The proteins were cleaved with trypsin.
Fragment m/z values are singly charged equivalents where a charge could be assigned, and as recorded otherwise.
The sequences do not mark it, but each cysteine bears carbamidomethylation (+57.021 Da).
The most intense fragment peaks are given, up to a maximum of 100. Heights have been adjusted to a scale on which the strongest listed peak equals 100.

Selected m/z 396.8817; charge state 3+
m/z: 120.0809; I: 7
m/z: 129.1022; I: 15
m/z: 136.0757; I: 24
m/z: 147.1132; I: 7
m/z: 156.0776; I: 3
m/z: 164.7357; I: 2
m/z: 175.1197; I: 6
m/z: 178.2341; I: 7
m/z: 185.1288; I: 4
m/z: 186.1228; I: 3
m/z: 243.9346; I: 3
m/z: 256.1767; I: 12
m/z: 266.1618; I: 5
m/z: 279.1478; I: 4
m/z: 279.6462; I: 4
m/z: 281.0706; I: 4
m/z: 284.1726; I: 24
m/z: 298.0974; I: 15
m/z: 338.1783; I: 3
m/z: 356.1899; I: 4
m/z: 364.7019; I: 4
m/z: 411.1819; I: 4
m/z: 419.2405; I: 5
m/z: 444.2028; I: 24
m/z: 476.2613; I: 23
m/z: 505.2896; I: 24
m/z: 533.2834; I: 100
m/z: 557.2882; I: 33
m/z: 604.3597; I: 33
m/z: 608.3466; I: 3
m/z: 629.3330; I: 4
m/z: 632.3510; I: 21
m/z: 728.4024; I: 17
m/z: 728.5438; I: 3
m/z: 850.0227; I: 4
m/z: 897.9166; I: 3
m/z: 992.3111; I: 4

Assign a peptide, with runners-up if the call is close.
RVYGGVLCHK
Estimated confidence: 0.99

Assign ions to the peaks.
147.1132 [y1]; 284.1726 [y2]; 444.2028 [y3]; 557.2882 [y4]; 279.1478 [y4^2]; 256.1767 [b2]; 419.2405 [b3]; 476.2613 [b4]; 533.2834 [b5]; 632.3510 [b6]; 129.1022 [y1-H2O]; 266.1618 [y2-H2O]; 120.0809 [b2-NH3^2]; 728.4024 [b7-NH3]; 505.2896 [a5]; 604.3597 [a6]; 298.0974 [internal CH]; 411.1819 [internal LCH]; 136.0757 [imm(Y)]

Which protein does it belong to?
Large ribosomal subunit protein eL34 (LOC118271957, Q8WQI6, Spodoptera frugiperda), residues 74 to 83; it is shared, with other genes numbering 1.

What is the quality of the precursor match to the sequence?
Referenced to the computed m/z of 396.8817, the error is -0.1 ppm.

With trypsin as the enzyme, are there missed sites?
Missed sites: 1, after R1.